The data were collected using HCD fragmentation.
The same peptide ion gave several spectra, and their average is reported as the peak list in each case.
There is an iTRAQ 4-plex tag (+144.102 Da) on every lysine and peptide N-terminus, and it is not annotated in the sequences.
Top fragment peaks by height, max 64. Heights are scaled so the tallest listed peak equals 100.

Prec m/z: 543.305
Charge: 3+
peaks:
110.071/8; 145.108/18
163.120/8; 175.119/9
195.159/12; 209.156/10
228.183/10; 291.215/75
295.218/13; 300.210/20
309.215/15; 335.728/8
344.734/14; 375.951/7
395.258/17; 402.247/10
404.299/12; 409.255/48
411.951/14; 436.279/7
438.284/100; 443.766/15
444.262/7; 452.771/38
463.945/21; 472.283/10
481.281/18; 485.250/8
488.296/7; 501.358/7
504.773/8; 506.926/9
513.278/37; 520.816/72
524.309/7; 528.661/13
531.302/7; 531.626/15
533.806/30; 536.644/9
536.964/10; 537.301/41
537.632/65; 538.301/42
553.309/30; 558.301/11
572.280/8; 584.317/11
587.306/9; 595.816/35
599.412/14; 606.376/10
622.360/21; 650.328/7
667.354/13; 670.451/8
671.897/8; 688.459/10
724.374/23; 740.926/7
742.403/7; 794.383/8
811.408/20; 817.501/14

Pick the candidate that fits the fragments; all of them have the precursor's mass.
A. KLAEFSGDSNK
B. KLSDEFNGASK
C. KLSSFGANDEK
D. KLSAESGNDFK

D (KLSAESGNDFK). Matched b and y ions stand at 2 for A, 4 for B, 3 for C and 16 for D.

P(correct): 0.99
Annotated peaks:
y1: 291.215
y2: 438.284
y3: 553.309
y4: 667.354
y5: 724.374
y6: 811.408
b1++: 209.156
b3++: 309.215
b4: 688.459
b4++: 344.734
b5: 817.501
b5++: 409.255
b6++: 452.771
b7++: 481.281
b8++: 538.301
b9++: 595.816
y4-NH3: 650.328
y6-NH3: 794.383
b3-H2O: 599.412
b3-H2O++: 300.210
b4-H2O: 670.451
b4-H2O++: 335.728
b6-H2O++: 443.766
b6-NH3++: 444.262
b9-NH3++: 587.306
precursor-H2O+++: 537.301
precursor-NH3+++: 537.632
intact tag: 145.108